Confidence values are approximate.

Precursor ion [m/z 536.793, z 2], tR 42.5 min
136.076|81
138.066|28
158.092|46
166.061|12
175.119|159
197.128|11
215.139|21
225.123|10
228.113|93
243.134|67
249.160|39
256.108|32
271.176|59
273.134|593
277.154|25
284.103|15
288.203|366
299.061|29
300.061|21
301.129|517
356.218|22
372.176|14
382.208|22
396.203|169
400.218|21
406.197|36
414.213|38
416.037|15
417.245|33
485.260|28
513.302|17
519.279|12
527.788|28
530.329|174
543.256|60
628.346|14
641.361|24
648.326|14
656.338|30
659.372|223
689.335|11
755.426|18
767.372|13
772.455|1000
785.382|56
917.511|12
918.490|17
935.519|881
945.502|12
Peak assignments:
mz,ion
175.12,y1
288.20,y2
417.25,y3
530.33,y4
659.37,y5
772.46,y6
935.52,y7
301.13,b2
414.21,b3
543.26,b4
656.34,b5
785.38,b6
158.09,y1-NH3
271.18,y2-NH3
400.22,y3-NH3
513.30,y4-NH3
641.36,y5-H2O
755.43,y6-NH3
917.51,y7-H2O
918.49,y7-NH3
396.20,b3-H2O
767.37,b6-H2O
273.13,a2
628.35,a5
527.79,p-H2O 2+
215.14,LE-CO internal
225.12,LE-H2O internal
243.13,LE internal
249.16,YL-CO internal
277.15,YL internal
356.22,LEI internal
372.18,EIE internal
406.20,YLE internal
485.26,LEIE internal
519.28,YLEI internal
136.08,immonium Y
Best hit: HYLEIELR - 0.99
Modified residues: none
Formula: C49H77N13O14
Bond coverage: 7 of 7
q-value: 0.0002
Source protein: Brain-enriched guanylate kinase-associated protein (Begain, Q68EF6)
Neutral mass: 1071.571 Da
Residues whose order the peaks leave open: none

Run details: Derived from Mus musculus. Sample conditions: genotype: PSD95-GFP knock-in, Cre in CaMKII excitatory neurons; neuron type: excitatory; extract: GFP nanobody pull-down of PSD95 complexes. Enzyme used for proteolysis: trypsin. Fragmentation: HCD; instrument: LTQ.